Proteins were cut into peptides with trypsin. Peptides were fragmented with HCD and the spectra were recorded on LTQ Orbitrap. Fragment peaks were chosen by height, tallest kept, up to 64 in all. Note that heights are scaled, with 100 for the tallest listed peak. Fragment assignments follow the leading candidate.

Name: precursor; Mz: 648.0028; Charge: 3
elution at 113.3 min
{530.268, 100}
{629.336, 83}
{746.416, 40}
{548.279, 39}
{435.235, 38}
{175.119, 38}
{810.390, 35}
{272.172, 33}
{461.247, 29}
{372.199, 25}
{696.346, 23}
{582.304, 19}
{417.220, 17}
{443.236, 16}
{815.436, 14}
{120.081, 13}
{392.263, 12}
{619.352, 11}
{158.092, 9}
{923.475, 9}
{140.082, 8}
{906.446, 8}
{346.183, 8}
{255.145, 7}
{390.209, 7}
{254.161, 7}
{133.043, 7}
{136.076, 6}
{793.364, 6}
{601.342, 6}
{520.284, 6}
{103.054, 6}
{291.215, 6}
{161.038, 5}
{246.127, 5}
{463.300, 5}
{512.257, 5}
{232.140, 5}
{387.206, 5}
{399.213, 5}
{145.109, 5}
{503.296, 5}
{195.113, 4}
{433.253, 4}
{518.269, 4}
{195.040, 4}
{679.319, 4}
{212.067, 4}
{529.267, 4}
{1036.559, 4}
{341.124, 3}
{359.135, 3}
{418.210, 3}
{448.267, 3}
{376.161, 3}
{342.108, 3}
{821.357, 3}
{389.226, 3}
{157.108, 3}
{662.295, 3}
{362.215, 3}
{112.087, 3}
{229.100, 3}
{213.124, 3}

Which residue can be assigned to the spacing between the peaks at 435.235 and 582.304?
The spacing comes out at 147.069. That corresponds to phenylalanine (F), residue mass 147.068.

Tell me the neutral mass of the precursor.
Result 1940.987 Da; calc: (m/z − 1.00728) × 3.

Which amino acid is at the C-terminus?
Arginine, symbol R.

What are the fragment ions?
175.12 y1 +R
272.17 y2 +P
435.24 y3 +Y
582.30 y4 +F
696.35 y5 +N
810.39 y6 +N
923.48 y7 +L
1036.56 y8 +L
518.27 y13 3+
232.14 b1 +(itraq4)-S
390.21 b3 +GT
461.25 b4 +A
548.28 b5 +S
746.42 b7 +VV
906.45 b8 +C(cam)
157.11 y1-H2O
158.09 y1-NH3
254.16 y2-H2O
255.15 y2-NH3
418.21 y3-NH3
679.32 y5-NH3
793.36 y6-NH3
372.20 b3-H2O
443.24 b4-H2O
530.27 b5-H2O
629.34 b6-H2O
362.22 a3
433.25 a4
520.28 a5
376.16 internal NNF
387.21 internal C(cam)LL
112.09 immonium R-NH3
120.08 immonium F
133.04 immonium C(cam)
136.08 immonium Y
145.11 intact tag

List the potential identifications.
(itraq4)-SGTASVVC(cam)LLNNFYPR, near certain, 99%